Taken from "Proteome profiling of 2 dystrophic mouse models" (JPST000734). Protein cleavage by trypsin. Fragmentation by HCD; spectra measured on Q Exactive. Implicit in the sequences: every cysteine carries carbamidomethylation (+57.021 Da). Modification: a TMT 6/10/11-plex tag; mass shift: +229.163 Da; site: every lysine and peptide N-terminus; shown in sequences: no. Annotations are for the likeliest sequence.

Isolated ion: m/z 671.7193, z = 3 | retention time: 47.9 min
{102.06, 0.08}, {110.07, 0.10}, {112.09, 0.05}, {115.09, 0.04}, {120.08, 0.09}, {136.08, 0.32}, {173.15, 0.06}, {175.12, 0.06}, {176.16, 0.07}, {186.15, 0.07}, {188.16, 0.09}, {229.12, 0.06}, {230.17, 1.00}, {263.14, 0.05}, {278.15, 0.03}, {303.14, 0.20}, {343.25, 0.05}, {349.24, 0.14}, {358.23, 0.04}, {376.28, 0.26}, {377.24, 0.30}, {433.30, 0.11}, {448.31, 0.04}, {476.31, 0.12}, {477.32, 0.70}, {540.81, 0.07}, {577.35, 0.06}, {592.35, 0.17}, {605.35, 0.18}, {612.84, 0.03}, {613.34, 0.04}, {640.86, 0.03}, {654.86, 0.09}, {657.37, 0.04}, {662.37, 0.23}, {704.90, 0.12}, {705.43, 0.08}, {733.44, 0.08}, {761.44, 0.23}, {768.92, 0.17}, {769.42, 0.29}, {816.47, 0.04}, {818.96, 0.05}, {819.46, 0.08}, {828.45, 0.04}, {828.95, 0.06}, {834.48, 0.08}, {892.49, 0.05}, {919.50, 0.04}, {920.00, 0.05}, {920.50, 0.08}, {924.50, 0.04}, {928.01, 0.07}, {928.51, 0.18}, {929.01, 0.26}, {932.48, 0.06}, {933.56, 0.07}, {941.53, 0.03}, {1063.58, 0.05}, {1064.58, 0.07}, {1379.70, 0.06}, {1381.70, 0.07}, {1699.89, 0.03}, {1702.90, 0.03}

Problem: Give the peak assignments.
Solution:
230.17 intact tag
477.32 y2
136.08 imm Y
377.24 b1
769.42 y11++
376.28 y1
761.44 b5
662.37 b4
605.35 b3
768.92 b11++
592.35 y3
349.24 a1
476.31 b2
704.90 y10++
120.08 imm F
654.86 b9++
102.06 imm E
705.43 y4
834.48 y5
819.46 y12++ M+1
733.44 a5
540.81 b7++
1064.58 b7-NH3 M+1
229.12 internal-VE
577.35 a3
1063.58 b7-NH3
818.96 y12++
263.14 internal-VY
112.09 imm R-NH3
816.47 y5-H2O
448.31 a2
924.50 b6

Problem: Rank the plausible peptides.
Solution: FVEGVYRVELDTK (confidence 99%)

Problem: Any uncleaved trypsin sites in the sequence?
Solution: Yes, 1; the enzyme did not cut after R7.

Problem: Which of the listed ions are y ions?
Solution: y1, y2, y3, y4, y5, y10, y11 and y12.

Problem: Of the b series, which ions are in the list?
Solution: b1, b2, b3, b4, b5, b6, b7, b9 and b11.

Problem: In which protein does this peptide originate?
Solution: Transthyretin (Ttr, P07309), residues 84 to 96.